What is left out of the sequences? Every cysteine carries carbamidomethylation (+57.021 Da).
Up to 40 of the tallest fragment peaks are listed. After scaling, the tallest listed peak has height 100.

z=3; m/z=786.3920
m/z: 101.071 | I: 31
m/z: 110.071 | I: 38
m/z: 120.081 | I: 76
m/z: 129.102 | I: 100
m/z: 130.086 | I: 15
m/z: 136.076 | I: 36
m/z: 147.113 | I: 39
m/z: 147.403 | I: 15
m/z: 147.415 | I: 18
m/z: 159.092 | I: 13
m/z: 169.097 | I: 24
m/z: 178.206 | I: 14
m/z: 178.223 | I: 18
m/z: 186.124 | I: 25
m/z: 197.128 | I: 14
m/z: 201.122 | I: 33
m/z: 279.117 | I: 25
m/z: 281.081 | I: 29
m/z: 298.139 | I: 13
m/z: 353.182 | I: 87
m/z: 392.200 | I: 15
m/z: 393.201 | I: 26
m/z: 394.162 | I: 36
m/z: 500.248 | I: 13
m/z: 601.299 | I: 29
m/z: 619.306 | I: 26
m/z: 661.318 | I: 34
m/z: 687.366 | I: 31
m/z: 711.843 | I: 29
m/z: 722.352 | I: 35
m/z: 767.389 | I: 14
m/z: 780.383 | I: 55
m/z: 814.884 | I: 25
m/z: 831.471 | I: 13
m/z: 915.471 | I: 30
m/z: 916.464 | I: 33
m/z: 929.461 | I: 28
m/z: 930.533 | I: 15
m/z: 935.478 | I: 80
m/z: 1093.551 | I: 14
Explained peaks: y1+ 147.113; y7+ 767.389; y9+ 935.478; y11+ 1093.551; y15++ 814.884; y17++ 929.461; b3+ 353.182; b4+ 500.248; b5+ 601.299; b7+ 915.471; b11++ 661.318; b12++ 711.843; y1-H2O+ 129.102; y1-NH3+ 130.086; a2+ 197.128; precursor-H2O+++ 780.383; internal PA 169.097; immonium Q 101.071; immonium H 110.071; immonium F 120.081; immonium W 159.092; b7+ isotope 916.464
Interpretation: [-17.0265]-QLQFTKWPDHGTPASADSFIK - firm, 99%
Elemental formula: C109H157N27O32
Mass error: +2.3 ppm
Matched intensity: 66%
Bond coverage: 10 of 20
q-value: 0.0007

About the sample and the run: Conditions of this sample: run type: standard; material: synthetic tryptic peptide pool. Precursors were fragmented using HCD; instrument: Orbitrap Fusion ETD. Source: synthetic peptides.